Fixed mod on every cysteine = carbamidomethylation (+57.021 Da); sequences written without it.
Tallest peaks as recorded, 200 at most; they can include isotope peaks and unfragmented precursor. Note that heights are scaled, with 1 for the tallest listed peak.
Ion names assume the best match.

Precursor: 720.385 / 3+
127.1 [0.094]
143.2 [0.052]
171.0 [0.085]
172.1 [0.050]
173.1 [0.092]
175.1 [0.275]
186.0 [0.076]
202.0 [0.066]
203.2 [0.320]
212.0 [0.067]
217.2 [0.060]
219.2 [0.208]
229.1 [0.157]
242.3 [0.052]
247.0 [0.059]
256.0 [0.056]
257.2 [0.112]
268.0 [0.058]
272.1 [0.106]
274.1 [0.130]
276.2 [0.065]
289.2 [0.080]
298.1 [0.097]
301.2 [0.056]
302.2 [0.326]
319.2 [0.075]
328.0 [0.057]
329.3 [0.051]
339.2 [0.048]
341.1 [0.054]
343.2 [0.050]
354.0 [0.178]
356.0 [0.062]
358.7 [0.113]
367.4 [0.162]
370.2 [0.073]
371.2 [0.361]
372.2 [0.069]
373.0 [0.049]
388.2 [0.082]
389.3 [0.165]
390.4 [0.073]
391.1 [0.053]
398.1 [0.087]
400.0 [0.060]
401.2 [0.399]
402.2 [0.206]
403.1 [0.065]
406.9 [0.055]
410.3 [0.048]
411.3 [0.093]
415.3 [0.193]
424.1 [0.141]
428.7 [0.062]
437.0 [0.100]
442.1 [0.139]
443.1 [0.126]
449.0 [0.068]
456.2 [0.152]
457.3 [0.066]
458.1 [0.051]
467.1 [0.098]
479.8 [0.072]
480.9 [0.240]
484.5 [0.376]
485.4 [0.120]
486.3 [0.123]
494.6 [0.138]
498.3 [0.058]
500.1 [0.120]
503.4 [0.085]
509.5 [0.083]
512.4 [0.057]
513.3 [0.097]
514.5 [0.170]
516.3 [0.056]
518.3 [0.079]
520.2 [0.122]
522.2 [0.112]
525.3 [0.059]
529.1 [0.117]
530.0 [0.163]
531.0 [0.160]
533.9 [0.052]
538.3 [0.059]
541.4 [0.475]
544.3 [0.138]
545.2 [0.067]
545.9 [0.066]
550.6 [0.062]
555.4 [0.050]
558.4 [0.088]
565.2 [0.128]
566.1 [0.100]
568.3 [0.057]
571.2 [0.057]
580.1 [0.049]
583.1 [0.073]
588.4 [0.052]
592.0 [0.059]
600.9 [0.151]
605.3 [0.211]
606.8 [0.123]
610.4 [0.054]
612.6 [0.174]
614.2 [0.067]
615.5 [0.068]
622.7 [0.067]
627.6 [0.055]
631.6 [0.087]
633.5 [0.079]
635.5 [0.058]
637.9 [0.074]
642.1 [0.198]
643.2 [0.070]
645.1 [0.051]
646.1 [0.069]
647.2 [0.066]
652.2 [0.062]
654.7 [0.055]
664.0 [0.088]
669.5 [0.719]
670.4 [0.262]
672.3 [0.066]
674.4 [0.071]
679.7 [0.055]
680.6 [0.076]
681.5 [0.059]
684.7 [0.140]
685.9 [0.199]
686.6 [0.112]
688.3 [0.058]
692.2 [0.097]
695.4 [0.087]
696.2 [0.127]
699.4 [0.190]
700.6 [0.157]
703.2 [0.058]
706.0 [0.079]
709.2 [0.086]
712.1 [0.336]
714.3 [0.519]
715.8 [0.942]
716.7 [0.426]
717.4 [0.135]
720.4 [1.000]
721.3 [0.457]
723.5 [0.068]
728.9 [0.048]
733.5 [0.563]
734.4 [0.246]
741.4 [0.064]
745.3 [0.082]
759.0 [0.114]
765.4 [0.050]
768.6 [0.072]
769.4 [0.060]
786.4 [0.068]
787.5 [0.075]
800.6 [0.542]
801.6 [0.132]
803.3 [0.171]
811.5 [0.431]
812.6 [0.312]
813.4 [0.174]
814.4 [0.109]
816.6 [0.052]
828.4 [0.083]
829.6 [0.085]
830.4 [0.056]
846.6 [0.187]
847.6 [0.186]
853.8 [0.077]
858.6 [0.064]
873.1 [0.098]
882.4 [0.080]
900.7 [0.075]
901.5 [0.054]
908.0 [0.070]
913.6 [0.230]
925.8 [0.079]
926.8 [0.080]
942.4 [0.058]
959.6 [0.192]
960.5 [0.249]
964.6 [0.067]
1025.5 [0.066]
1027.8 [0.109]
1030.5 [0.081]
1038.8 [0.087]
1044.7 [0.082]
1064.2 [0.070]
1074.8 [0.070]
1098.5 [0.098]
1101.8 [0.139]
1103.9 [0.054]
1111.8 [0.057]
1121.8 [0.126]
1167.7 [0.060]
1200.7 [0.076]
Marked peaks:
276.2,y2+
389.3,y3+
518.3,y4+
605.3,y5+
733.5,y6+
846.6,y7+
959.6,y8+
1030.5,y9+
829.6,y16++
873.1,y17++
1044.7,y20++
203.2,b2+
302.2,b3+
415.3,b4+
688.3,b7+
530.0,b11++
588.4,y5-NH3+
555.4,b6-H2O+
741.4,b8-H2O+
175.1,y1+ or a2+
600.9,y11++ or b13++
734.4,y6+ isotope
Call: AMVLSADAAEVAALIQSELTR
Confidence: confident, 99%
Not ruled out: nothing close
Chemical formula: C92H159N25O32S; Share of listed intensity explained: 14%; Organism: Methylorubrum extorquens; Measured neutral mass: 2158.133 Da; Order not fixed by the main ion series: A6-D7, A8-V11, T20-R21

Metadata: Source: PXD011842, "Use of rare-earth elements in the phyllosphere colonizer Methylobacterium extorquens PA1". Taxon: Methylorubrum extorquens PA1. Recorded for this sample: strain: PA1; material: bacterial cells; setting: in planta (Arabidopsis thaliana phyllosphere). Digest: trypsin. Instrument: Orbitrap Fusion, HCD. Low-resolution MS/MS; allow 0.5 m/z on fragment masses.